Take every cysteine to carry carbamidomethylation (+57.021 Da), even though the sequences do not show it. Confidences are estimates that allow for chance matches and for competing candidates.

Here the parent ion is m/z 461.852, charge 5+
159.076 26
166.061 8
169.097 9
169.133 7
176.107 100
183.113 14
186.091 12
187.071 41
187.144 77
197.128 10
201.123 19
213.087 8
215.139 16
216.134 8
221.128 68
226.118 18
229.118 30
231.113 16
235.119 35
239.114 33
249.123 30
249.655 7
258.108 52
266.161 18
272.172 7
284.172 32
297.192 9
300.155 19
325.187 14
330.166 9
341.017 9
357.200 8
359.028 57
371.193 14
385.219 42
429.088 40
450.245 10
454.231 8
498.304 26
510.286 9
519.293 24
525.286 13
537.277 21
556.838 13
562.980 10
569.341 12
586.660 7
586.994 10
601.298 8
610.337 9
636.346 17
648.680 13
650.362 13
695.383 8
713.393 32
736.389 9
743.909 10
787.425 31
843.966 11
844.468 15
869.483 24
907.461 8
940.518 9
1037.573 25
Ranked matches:
1. FTLDAALSSKPHPAGVGSALTHK [high]
Modified residues: none
Molecular formula: C103H165N29O31
Calculated mass: 2304.2226 Da
Explained intensity: 51%
Backbone bonds with an ion: 16 of 22
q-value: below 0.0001
Matched peaks: 221.128 is a2, 258.108 is internal DAA, 385.219 is y3, 284.172 is y2, 713.393 is y7, 787.425 is y16(2+), 249.123 is b2, 498.304 is y4, 1037.573 is y11, 869.483 is y9, 519.293 is y11(2+), 300.155 is internal LDA, 266.161 is y2-18, 226.118 is internal PAG, 636.346 is y13(2+), 231.113 is b2-18, 844.468 is y17(2+)+i, 371.193 is internal LDAA, 325.187 is internal PAGV, 648.680 is y20(3+), 525.286 is y16(3+), 569.341 is y5, 843.966 is y17(2+), 586.994 is y18(3+)+i, 562.980 is y17(3+), 743.909 is y15(2+), 450.245 is internal SKPH, 610.337 is y19(3+), 330.166 is internal TLD, 940.518 is y10, 510.286 is y11-18(2+), 601.298 is b6-18, 357.200 is y7(2+), 695.383 is y7-18, 249.655 is y4(2+), 586.660 is y18(3+)

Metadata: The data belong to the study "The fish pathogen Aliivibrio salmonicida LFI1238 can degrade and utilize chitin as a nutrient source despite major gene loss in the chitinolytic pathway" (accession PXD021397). This sample is of Aliivibrio salmonicida LFI1238 origin. Recorded for this sample: strain: LFI1238; medium: minimal medium with 1% beta-chitin as sole carbon source; time: mid-exponential phase. Protease used: trypsin. Acquired on Q Exactive with HCD.